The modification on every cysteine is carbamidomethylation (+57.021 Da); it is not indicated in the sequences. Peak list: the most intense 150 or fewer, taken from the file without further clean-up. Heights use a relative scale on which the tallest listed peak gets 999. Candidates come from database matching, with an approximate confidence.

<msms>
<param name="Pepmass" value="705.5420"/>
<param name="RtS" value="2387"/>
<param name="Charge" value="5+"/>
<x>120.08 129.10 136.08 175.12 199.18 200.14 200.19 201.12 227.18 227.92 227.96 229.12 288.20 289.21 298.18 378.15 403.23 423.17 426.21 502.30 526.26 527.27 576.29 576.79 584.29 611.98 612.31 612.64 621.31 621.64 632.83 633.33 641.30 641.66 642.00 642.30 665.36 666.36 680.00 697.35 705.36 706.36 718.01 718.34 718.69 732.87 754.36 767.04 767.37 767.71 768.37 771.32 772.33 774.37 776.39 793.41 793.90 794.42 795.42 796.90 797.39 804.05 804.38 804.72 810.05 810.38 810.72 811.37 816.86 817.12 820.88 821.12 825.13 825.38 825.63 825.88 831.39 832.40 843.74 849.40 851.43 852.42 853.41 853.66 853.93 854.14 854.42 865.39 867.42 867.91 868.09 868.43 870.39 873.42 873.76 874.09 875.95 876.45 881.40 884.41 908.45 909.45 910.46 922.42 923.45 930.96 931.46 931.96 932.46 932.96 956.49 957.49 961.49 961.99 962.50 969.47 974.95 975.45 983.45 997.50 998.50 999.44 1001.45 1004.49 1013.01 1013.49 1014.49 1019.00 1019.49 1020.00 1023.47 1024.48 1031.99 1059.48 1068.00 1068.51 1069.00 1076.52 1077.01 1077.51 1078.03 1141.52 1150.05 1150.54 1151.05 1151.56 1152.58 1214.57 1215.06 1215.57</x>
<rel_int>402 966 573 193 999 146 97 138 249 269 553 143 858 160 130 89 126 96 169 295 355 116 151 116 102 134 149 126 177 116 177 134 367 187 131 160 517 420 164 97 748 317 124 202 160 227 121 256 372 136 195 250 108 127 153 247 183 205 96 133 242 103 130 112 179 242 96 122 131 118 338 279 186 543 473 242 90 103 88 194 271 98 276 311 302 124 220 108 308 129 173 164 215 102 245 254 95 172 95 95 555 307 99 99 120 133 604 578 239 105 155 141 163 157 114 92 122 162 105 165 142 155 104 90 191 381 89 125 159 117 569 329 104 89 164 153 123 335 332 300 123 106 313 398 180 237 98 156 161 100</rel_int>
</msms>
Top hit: IINNGHSFNVEFDDSQNKAELKDGPLDSTYR, 0.99
Chemical formula: C152H231N43O54; Calculated monoisotopic mass: 3522.6652 Da; Precursor neutral mass: 3522.674 Da; Stretches of unproven order: N3-V10, S15-K18, P25-D27, S28-Y30
Peak identities:
120.08: imm F
136.08: imm Y
175.12: y1
199.18: a2
200.19: a2 isotope
227.18: b2
423.17: int NNGH
426.21: y7++
526.26: y4
527.27: y4 isotope
576.29: y10++
576.79: y10++ isotope
632.83: y11++
633.33: y11++ isotope
697.35: y12++
718.01: y19+++
718.34: y19+++ isotope
732.87: y13++
767.04: y20+++
767.37: y20+++ isotope
767.71: y20+++ 2nd isotope
810.05: y21+++
810.38: y21+++ isotope
810.72: y21+++ 2nd isotope
851.43: y7
908.45: y8
909.45: y8 isotope
910.46: y8 2nd isotope
961.49: y17++
961.99: y17++ isotope
962.50: y17++ 2nd isotope
1019.00: y18++
1023.47: y9
1024.48: y9 isotope
1068.00: y19-NH3++
1076.52: y19++
1077.01: y19++ isotope
1077.51: y19++ 2nd isotope
1141.52: y20-NH3++
1150.05: y20++
1150.54: y20++ isotope
1151.05: y20++ 2nd isotope
1214.57: y21++
1215.06: y21++ isotope
1215.57: y21++ 2nd isotope

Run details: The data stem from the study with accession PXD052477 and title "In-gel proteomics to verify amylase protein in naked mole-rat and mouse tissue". The study's record names Mus musculus and Heterocephalus glaber. Sample details: extract: in-gel tryptic digest. Digestion enzyme: trypsin. MS instrument: Orbitrap Exploris 480 | fragmentation: HCD.